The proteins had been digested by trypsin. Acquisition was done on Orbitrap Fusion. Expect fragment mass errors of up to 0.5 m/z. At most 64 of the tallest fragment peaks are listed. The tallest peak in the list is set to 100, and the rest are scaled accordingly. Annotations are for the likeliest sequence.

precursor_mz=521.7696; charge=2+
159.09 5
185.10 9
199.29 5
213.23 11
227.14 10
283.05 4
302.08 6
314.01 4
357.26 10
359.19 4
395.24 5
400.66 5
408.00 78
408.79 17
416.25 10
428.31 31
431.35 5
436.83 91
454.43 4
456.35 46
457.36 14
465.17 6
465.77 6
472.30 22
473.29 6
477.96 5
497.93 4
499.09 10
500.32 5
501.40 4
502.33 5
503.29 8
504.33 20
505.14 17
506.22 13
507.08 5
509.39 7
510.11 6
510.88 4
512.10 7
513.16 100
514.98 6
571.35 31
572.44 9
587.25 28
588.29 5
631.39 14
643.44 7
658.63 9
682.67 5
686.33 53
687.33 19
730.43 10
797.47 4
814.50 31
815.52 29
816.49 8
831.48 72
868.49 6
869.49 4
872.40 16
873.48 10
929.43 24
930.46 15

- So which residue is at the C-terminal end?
  The residue is arginine (R).

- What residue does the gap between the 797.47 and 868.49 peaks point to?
  Between the peaks lies a gap of 71.02, matching alanine (A), for which the residue mass is 71.04.

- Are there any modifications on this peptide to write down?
  Modifications to report: none.

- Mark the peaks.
  159.09 imm(W), 357.26 b3+, 359.19 y3+, 436.83 y7++, 456.35 y4+, 457.36 y4+ isotope, 472.30 b4+, 473.29 b4+ isotope, 513.16 prec-H2O++, 571.35 y5+, 572.44 y5+ isotope, 587.25 b5+, 588.29 b5+ isotope, 686.33 y6+, 687.33 y6+ isotope, 797.47 b7+, 868.49 b8+, 869.49 b8+ isotope, 872.40 y7+, 873.48 y7+ isotope, 929.43 y8+, 930.46 y8+ isotope

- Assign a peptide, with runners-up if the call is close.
  * LGWDDPIAR	confident, 99%